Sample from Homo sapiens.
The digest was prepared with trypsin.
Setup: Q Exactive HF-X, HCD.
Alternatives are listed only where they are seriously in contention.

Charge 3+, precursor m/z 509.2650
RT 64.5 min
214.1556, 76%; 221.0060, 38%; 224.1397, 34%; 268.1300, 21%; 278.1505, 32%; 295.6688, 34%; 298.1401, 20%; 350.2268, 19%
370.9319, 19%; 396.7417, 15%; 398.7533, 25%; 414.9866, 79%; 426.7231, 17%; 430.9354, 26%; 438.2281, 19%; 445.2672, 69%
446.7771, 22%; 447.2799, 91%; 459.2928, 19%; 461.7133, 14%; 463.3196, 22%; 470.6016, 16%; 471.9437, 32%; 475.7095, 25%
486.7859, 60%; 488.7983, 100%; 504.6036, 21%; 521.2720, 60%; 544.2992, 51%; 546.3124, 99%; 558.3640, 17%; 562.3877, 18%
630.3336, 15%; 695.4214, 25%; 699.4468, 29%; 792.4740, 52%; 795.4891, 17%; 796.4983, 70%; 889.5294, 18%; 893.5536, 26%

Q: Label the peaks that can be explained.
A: 459.2928 y5, 558.3640 y6, 695.4214 y7, 792.4740 y8, 396.7417 y8²⁺, 889.5294 y9, 445.2672 y9²⁺, 486.7859 y10-H3PO4²⁺, 544.2992 y11-H3PO4²⁺, 224.1397 b2-H2O, 475.7095 b8-H2O²⁺, 214.1556 a2

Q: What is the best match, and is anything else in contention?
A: QIVDT(+79.97)PPHVAAGLK
Confidence: almost certain

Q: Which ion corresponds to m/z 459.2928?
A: At m/z 459.2928: y5, corresponding to the last 5 residues (AAGLK), charge 1+.

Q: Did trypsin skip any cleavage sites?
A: None.

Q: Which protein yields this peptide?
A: Splicing factor 45 (RBM17, Q96I25), residues 67 to 80.

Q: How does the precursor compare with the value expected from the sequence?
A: With a calculated m/z of 509.2640, the error comes to +2.0 ppm.